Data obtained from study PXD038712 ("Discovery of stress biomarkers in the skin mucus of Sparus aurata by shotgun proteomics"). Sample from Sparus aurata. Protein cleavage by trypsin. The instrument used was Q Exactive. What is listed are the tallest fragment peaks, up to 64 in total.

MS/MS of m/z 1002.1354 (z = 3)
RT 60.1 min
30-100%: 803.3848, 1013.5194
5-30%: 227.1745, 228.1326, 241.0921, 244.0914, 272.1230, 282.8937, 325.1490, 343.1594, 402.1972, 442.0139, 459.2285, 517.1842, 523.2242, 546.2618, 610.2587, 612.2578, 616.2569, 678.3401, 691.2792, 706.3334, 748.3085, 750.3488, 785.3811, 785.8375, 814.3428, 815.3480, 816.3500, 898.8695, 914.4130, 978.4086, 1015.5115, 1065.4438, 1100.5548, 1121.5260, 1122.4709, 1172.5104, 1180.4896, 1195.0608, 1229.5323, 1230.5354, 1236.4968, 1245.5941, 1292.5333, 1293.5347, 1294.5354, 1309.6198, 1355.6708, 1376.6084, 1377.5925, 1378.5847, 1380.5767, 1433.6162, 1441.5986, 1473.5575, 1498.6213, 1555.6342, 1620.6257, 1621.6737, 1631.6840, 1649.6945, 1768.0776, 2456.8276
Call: SGENEVFSGREGEPSSPGTSPLPPSSNSSK
Probability correct: 90%
PTMs: none
Molecular formula: C124H194N36O51
Theoretical neutral mass: 3003.3694 Da
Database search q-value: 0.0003
Source protein: Eukaryotic translation initiation factor 4B (EIF4B, A0A671XHA2)
Position in protein: 464-493
Precursor neutral mass: 3003.384 Da
Peaks accounted for:
ion	m/z
y(7)+	706.3334
y(8)+	803.3848
y(8)++	402.1972
y(10)+	1013.5194
y(11)+	1100.5548
y(14)+	1355.6708
y(14)++	678.3401
y(23)++	1121.5260
y(24)++	1195.0608
b(5)+	517.1842
b(6)+	616.2569
b(13)+	1378.5847
b(16)+	1649.6945
y(8)-H2O+	785.3811
b(16)-H2O+	1631.6840
b(16)-H2O++	816.3500
b(28)-NH3++	1377.5925
internal EN	244.0914
internal PSS	272.1230
internal NEV-H2O	325.1490
internal NEV	343.1594